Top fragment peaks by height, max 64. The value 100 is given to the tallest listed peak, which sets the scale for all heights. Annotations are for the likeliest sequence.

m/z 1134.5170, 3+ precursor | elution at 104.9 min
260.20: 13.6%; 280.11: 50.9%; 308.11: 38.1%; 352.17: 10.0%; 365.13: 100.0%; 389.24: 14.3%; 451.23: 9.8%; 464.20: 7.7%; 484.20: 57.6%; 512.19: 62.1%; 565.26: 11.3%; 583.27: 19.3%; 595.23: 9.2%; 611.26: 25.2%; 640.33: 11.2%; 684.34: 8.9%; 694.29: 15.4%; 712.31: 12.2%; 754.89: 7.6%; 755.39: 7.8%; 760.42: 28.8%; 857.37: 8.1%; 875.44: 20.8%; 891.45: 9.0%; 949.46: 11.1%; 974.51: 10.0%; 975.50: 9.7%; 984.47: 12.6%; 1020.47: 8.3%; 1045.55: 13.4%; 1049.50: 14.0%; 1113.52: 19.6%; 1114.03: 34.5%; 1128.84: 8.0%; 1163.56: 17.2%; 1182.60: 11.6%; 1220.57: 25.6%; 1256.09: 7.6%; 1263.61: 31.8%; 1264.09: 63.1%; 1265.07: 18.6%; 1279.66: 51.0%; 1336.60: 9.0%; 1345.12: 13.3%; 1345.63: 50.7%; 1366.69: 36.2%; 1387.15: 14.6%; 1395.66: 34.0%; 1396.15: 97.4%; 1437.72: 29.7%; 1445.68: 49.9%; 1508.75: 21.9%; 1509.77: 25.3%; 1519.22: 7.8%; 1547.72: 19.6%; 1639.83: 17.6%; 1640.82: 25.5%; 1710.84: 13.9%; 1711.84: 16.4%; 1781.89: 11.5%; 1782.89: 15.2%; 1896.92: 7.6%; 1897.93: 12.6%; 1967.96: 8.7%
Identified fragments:
260.20  y2
280.11  a2
308.11  b2
352.17  int(FGF)
365.13  b3
389.24  y3
451.23  int(FGFV)
484.20  a4
512.19  b4
583.27  a5
611.26  b5
640.33  y12++
694.29  b6-H2O
712.31  b6
754.89  y15++
755.39  y15++ isotope
760.42  y7
857.37  b7-H2O
875.44  y8
891.45  y18++
974.51  y9
984.47  y20++
1045.55  y10
1113.52  y22++
1114.03  y22++ isotope
1128.84  p-NH3+++
1182.60  y11
1220.57  y24++
1264.09  y25++
1279.66  y12
1336.60  y26-H2O++
1345.63  y26++
1366.69  y13
1387.15  y27-H2O++
1396.15  y27++
1437.72  y14
1445.68  y28++
1508.75  y15
1519.22  y29++
1547.72  y30++
1639.83  y16
1710.84  y17
1711.84  y17 isotope
1781.89  y18
1782.89  y18 isotope
1896.92  y19
1897.93  y19 isotope
1967.96  y20
Candidate sequences: {"C[+57.0215]FGFVTYSN[+0.9840]VEEADAAMAASPHAVDGNTVELK": "80%"}
Neutral mass: 3400.529 Da

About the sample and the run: In terms of species, the sample is from Cricetulus griseus. The sample: strain: CHO-K1 (monoclonal antibody producing); material: cells; medium: SFM-II; treatment: 37 °C (no shift). The peptides come from proteins digested with trypsin. Mass spectrometer Orbitrap Eclipse, fragmentation HCD.